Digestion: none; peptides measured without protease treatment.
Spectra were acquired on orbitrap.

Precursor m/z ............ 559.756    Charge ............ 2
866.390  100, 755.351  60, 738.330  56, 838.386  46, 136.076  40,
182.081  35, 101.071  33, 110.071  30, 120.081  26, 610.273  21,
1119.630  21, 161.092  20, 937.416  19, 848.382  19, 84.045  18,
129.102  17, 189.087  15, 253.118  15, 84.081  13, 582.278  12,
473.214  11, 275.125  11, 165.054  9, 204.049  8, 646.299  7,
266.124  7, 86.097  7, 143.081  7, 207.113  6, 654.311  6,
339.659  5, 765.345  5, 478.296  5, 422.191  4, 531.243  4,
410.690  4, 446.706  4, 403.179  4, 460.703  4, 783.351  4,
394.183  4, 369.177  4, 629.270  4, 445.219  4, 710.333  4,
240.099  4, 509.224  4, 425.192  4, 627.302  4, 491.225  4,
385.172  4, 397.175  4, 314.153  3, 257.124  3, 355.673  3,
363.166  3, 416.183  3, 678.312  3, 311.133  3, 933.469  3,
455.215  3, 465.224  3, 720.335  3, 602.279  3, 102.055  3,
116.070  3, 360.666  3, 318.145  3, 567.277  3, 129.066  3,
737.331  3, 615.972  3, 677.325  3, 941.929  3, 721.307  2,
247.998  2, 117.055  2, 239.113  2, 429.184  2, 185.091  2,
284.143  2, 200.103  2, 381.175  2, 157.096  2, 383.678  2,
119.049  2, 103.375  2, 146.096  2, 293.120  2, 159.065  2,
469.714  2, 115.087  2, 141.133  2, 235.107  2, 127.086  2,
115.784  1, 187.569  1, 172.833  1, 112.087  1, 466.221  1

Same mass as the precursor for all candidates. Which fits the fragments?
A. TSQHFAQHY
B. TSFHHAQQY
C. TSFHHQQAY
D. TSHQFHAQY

Choice C (TSFHHQQAY).

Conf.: secure, 99%
Peak identities: b7 = 866.390, b6 = 738.330, immonium Y = 136.076, y1 = 182.081, immonium Q = 101.071, immonium H = 110.071, immonium F = 120.081, b5 = 610.273, a2 = 161.092, b8 = 937.416, b7-H2O = 848.382, immonium Q-NH3 = 84.045, b2 = 189.087, y2 = 253.118, a5 = 582.278, b4 = 473.214, HH internal = 275.125, y5 = 646.299, HQ internal = 266.124, FHH internal = 422.191, HHQQ internal = 531.243, b8-NH3^2 = 460.703, y6 = 783.351, HQQ internal = 394.183, y5-NH3 = 629.270, a4 = 445.219, a6 = 710.333, y8^2 = 509.224, y4-H2O = 491.225, QQ internal = 257.124, y3-H2O = 363.166, b6-H2O^2 = 360.666, b3-H2O = 318.145, b6-NH3 = 721.307, QA internal = 200.103, y3 = 381.175, y2-H2O = 235.107